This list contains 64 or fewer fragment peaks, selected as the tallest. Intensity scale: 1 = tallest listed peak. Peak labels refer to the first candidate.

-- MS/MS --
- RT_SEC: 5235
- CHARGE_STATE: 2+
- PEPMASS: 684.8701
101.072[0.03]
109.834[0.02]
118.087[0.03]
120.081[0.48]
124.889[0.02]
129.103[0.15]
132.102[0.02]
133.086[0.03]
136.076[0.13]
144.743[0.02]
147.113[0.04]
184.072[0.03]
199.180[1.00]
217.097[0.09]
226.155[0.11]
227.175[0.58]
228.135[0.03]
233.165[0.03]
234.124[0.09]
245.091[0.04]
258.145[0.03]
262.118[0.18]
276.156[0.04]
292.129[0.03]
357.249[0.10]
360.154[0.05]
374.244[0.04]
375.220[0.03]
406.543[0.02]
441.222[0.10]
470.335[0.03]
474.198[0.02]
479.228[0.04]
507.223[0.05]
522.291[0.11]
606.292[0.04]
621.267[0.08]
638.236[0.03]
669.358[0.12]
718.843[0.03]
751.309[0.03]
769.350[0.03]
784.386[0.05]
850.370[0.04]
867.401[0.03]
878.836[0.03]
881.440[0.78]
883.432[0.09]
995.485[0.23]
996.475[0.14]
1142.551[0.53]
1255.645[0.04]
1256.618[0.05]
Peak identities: Imm-F (120.081) | y1-H2O (129.103) | y1 (147.113) | a2 (199.180) | b2 (227.175) | FN-CO internal (234.124) | y2-H2O (258.145) | FN internal (262.118) | y2 (276.156) | PDF internal (360.154) | b3 (374.244) | y3 (375.220) | y7++ (441.222) | FNPD internal (474.198) | PDFF internal (507.223) | y4 (522.291) | PDFFV internal (606.292) | y5 (669.358) | y6 (784.386) | y7 (881.440) | y8 (995.485) | y9 (1142.551) | y10 (1255.645)
Candidate: IIFNPDFFVEK
Confidence: probable, 90%
Modified residues: none
Calculated mass: 1367.7125 Da
Matched intensity: 77%
Species: Homo sapiens
Order not fixed by the main ion series: none

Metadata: Species: Homo sapiens. Sample conditions: strain: SUP-B15; material: cells; extract: HLA class I bound peptides (immunoprecipitation); method: Q Exactive. Peptide fragmentation: HCD.